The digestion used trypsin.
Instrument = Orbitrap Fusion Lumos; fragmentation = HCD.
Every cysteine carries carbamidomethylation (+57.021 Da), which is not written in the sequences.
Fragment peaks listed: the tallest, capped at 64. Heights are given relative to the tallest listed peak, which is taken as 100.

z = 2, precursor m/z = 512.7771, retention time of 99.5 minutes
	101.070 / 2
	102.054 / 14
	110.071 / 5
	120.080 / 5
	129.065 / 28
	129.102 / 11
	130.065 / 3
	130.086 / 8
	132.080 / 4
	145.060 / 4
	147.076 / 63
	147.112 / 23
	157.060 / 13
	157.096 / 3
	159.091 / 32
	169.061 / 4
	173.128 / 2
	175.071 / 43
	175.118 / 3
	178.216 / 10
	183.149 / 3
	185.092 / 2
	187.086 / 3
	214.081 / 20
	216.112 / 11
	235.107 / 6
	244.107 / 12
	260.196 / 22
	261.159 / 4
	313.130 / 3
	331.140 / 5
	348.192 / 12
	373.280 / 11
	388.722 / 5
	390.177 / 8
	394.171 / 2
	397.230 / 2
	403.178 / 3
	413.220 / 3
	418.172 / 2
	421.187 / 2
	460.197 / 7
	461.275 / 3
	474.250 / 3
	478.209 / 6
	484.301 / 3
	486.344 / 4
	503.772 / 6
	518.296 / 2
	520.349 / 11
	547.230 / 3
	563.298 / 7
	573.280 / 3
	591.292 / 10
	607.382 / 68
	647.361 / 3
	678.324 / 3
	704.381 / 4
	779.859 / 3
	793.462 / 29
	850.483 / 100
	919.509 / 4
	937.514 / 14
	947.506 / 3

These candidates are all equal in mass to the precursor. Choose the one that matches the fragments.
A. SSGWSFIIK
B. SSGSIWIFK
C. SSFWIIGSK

Choice A, SSGWSFIIK.

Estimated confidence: 99%
Peak labels: 120.080 (imm F) | 129.102 (y1-H2O) | 130.086 (y1-NH3) | 145.060 (int(SG)) | 147.076 (a2) | 147.112 (y1) | 157.060 (b2-H2O) | 159.091 (imm W) | 175.071 (b2) | 214.081 (b3-H2O) | 216.112 (int(GW-CO)) | 235.107 (int(SF)) | 244.107 (int(GW)) | 260.196 (y2) | 261.159 (int(FI)) | 313.130 (int(SGW-H2O)) | 331.140 (int(SGW)) | 348.192 (int(SFI)) | 373.280 (y3) | 388.722 (y6-NH3++) | 390.177 (a4) | 397.230 (y6++) | 403.178 (int(WSF-H2O)) | 418.172 (b4) | 421.187 (int(WSF)) | 461.275 (int(SFII)) | 478.209 (int(GWSF)) | 503.772 (precursor-H2O++) | 520.349 (y4) | 607.382 (y5) | 793.462 (y6) | 850.483 (y7) | 919.509 (y8-H2O) | 937.514 (y8)